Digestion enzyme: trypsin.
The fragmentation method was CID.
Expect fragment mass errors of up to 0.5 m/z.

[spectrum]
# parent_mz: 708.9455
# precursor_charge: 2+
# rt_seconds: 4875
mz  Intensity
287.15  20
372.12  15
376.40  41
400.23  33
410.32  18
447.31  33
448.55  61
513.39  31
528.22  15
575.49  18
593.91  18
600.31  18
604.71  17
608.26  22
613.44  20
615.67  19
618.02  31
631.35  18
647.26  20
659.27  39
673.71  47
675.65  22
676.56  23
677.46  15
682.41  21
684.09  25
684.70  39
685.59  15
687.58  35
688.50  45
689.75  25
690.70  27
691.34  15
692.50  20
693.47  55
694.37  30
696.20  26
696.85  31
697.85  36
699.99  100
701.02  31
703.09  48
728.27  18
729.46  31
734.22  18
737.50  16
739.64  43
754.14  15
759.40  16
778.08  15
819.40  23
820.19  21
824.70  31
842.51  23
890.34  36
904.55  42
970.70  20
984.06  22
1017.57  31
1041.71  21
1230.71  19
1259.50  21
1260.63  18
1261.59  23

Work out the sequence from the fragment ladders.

The precursor sits at m/z 708.9455 with charge 2+, so the neutral mass is 1415.876 Da.

y ladder (C-terminus first), start = water + proton (19.018):
y1 376.40: +357.38 = K(+229.16)
y2 447.31: +70.91 = A
y3 575.49: +128.18 = Q
y4 688.50: +113.01 = L/I
y6 904.55: +216.05 = possibly D + T, or E + S
y7 1017.57: +113.02 = L/I
The gap from the last y ion to the whole peptide (MH+) is 399.31, which corresponds to possibly A + V, or G + L/I, after taking off the terminal +229.16

b series read N-terminus first; origin at a proton (1.007):
b1 287.15: +286.14 = G with the terminal +229.16
b2 400.23: +113.08 = L/I
b3 513.39: +113.16 = L/I
b4 600.31: +86.92 = S
b5 729.46: +129.15 = E
b6 842.51: +113.05 = L/I
b7 970.70: +128.19 = Q
b8 1041.71: +71.01 = A
Taking water and the last b ion from MH+ leaves 357.16 = K(+229.16)

matched_peptide = (tmt)-GIISELQAK(tmt); calculated_mass = 1415.875 Da. Caveat: nothing in these steps tells L from I.

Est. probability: 99%
Marked peaks: 287.15 b1+ | 376.40 y1+ | 400.23 b2+ | 447.31 y2+ | 513.39 b3+ | 575.49 y3+ | 600.31 b4+ | 688.50 y4+ | 699.99 precursor-H2O++ | 729.46 b5+ | 842.51 b6+ | 904.55 y6+ | 970.70 b7+ | 1017.57 y7+ | 1041.71 b8+